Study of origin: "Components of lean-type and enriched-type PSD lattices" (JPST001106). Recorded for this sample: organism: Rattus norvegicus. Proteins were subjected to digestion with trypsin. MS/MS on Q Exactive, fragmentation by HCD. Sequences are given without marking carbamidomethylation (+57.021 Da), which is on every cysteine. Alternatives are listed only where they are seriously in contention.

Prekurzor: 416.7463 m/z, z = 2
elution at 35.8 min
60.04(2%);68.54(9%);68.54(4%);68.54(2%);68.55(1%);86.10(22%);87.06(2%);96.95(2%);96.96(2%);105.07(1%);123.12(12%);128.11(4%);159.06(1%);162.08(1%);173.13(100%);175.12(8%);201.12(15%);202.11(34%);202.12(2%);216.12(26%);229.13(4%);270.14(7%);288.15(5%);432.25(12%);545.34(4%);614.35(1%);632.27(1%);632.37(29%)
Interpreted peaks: y1 = 175.12 | y4 = 432.25 | y5 = 545.34 | y6 = 632.37 | b2 = 201.12 | b3 = 288.15 | y2-NH3 = 229.13 | y6-H2O = 614.35 | b3-H2O = 270.14 | a1 = 60.04 | a2 = 173.13 | imm(L/I) = 86.10 | b2 M+1 = 202.12
Best hit: SISISVAR (prob. 80%)